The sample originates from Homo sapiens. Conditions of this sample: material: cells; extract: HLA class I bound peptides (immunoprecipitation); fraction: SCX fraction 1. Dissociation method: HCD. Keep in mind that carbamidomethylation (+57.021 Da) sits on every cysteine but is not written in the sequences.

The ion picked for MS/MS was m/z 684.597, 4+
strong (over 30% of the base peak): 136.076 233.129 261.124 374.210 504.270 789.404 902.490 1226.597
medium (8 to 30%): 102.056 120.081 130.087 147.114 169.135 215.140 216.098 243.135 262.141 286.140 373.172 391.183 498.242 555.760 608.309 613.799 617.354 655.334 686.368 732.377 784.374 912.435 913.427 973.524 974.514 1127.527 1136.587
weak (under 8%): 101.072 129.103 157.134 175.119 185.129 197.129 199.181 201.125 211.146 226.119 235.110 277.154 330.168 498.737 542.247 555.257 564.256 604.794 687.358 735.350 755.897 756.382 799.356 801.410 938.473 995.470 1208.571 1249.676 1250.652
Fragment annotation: imm. Y (136.076), y7 (789.404), internal PY (261.124), internal PY-CO (233.129), y4 (504.270), internal PYI (374.210), b11 (1226.597), y8 (902.490), y5 (617.354), y10 (1136.587), internal IGD (286.140), imm. E (102.056), y9 (973.524), b10 (1127.527), internal LE-CO (215.140), b8 (912.435), b7 (784.374), y3 (391.183), b6 (655.334), y1 (147.114), y6 (732.377), y2 (262.141), internal PYIYA (608.309), internal LE (243.135), y1-NH3 (130.087), y3-H2O (373.172), internal PV-CO (169.135), internal TN (216.098), internal AI-CO (157.134), y1-H2O (129.103), imm. Q (101.072), internal AI (185.129), internal VT (201.125), b2 (211.146), internal YA (235.110), y11 (1249.676), internal PV (197.129), b9-H2O (995.470), internal PVTDE (542.247), a7 (756.382), internal YI (277.154)
Proposed peptide: IPVTDEEQTNVPYIYAIGDILEDK
Certainty: 0.99
Explained intensity: 79%
Bonds covered: 17 of 23
Organism: Homo sapiens
Measured neutral mass: 2734.359 Da
Stretches of unproven order: I1-P2, V3-E6, T9-N10, P12-Y13